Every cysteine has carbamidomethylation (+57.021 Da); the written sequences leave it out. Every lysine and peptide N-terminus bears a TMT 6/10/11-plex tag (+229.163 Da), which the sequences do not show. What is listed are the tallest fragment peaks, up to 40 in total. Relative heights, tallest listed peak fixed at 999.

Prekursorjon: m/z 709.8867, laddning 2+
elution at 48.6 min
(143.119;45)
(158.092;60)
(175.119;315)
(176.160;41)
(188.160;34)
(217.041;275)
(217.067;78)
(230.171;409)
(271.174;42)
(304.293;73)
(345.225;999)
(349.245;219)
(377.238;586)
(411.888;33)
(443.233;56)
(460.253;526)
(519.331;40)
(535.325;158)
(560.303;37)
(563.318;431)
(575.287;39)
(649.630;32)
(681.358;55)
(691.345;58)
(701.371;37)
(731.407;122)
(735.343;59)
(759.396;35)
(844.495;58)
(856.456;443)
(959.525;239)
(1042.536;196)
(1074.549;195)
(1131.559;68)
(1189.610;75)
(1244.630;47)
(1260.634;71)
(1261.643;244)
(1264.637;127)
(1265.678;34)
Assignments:
y1+: 175.12
y3+: 345.23
y4+: 460.25
y5+: 575.29
y7+: 759.40
y8+: 856.46
y9+: 1042.54
b1+: 377.24
b2+: 563.32
b4+: 731.41
b5+: 844.50
b6+: 959.53
b7+: 1074.55
b8+: 1131.56
y1-NH3+: 158.09
y2-NH3+: 271.17
y4-NH3+: 443.23
a1+: 349.25
a2+: 535.33
precursor-NH3++: 701.37
intact tag: 230.17
Likeliest peptide: FWPAIDDGLR
Conf.: confident, 99%
Mods: only the fixed ones | Theoretical neutral mass: 1417.7557 Da | Matched intensity: 78% | Species: Rattus norvegicus | Precursor neutral mass: 1417.759 Da | Residues whose order the peaks leave open: none

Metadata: Derived from Rattus norvegicus. Experimental condition: material: adenohypophysis; multiplexed conditions: negative control and GnRH (gonadorelin) treated. Digestion was done with trypsin. MS/MS on Q Exactive HF, fragmentation by HCD.